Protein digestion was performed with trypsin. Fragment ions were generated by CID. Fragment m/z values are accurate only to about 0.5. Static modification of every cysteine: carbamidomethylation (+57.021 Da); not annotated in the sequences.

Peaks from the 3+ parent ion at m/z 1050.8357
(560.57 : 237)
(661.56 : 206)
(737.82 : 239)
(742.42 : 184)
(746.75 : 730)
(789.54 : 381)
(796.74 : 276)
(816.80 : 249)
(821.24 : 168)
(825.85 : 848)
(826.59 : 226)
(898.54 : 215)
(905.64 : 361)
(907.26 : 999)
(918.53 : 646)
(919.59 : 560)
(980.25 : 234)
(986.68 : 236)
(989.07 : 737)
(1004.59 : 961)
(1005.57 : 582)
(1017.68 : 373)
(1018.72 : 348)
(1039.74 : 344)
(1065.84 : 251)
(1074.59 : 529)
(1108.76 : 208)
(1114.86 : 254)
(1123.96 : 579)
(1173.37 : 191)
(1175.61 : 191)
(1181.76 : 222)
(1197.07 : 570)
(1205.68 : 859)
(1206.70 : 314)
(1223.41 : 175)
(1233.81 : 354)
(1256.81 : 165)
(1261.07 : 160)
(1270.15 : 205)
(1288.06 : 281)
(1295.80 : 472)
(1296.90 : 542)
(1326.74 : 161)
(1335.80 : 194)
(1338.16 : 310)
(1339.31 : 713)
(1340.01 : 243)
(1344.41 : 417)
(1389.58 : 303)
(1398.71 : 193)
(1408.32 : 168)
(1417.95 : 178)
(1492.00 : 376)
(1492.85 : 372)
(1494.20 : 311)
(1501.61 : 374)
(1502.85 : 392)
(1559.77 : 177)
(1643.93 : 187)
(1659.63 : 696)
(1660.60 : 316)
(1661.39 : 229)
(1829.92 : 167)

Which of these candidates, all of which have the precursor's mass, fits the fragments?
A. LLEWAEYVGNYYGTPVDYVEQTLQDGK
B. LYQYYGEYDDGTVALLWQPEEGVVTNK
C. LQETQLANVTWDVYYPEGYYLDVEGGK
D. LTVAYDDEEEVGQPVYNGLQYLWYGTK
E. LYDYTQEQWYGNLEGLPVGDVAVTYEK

The answer is A. Matching b and y ions: 19 for A, 3 for B, 5 for C, 2 for D and 0 for E.

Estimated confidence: 0.99
Marked peaks: 907.26 y16++; 1004.59 b8; 825.85 y15++; 746.75 y13++; 918.53 y8; 1005.57 b8 13C; 1123.96 y20++; 1295.80 y11; 1502.85 b26++; 789.54 y7; 1492.00 y13; 1501.61 b12; 1017.68 y9; 1492.85 y13 13C; 905.64 b7; 1114.86 y20-H2O++; 560.57 y5; 1181.76 b20++; 661.56 y6; 1175.61 b10; 742.42 b6